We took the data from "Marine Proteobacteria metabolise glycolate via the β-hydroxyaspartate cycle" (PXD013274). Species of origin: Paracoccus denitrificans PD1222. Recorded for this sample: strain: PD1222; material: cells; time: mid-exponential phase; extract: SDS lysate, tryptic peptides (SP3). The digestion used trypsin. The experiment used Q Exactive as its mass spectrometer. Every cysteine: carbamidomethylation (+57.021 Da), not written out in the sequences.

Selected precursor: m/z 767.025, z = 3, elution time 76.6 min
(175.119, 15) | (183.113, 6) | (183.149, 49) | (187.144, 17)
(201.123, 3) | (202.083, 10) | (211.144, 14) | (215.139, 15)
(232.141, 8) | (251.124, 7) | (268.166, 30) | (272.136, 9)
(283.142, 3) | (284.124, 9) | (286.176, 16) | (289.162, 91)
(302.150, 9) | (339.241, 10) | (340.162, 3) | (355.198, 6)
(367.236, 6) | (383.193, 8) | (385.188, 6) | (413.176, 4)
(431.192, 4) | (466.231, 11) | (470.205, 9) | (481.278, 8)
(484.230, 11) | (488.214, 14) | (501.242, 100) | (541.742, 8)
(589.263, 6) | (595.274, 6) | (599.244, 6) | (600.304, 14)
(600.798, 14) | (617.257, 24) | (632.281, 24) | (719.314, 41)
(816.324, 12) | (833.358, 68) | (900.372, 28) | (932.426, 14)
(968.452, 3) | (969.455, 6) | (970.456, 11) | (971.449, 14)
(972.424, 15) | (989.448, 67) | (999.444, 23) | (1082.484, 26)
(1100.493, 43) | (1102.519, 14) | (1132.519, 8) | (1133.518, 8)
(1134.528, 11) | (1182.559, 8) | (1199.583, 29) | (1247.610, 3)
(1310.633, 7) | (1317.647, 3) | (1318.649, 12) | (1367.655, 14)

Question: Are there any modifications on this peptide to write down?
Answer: Nope.

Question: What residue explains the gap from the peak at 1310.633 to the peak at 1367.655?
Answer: That is a gap of 57.022, so it matches glycine (G) (residue mass 57.021).

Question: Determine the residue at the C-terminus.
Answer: Arginine (R).

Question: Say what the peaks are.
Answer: 501.242 [y4] | 289.162 [y2] | 833.358 [y7] | 989.448 [y9] | 183.149 [int. PI-CO] | 1100.493 [b11] | 719.314 [y6] | 268.166 [int. PIG] | 1199.583 [y11] | 900.372 [b9] | 1082.484 [b11-H2O] | 632.281 [y5] | 617.257 [b6] | 999.444 [b10] | 175.119 [y1] | 972.424 [y9-NH3] | 932.426 [y8] | 1367.655 [b14] | 971.449 [a10] | 211.144 [int. PI] | 488.214 [b5] | 816.324 [y7-NH3] | 202.083 [int. NS] | 272.136 [y2-NH3] | 470.205 [b5-H2O] | 302.150 [b3] | 284.124 [int. EPG] | 383.193 [int. PGEV] | 1182.559 [y11-NH3] | 481.278 [int. PIGVN] | 1310.633 [b13] | 251.124 [y4++] | 599.244 [b6-H2O] | 183.113 [int. VT-H2O] | 589.263 [a6] | 367.236 [int. PIGV] | 431.192 [int. PFGE] | 201.123 [int. VT]

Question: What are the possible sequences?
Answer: GPFGEEPGEVTPIGVNSMPDNR [0.99]

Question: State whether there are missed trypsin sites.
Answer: No.

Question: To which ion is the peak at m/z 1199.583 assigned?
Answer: m/z 1199.583 is labelled y11, which refers to the last 11 residues (PIGVNSMPDNR), charge 1+.

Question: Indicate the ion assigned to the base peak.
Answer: The peak at m/z 501.242 is y4: the last 4 residues (PDNR), charge 1+.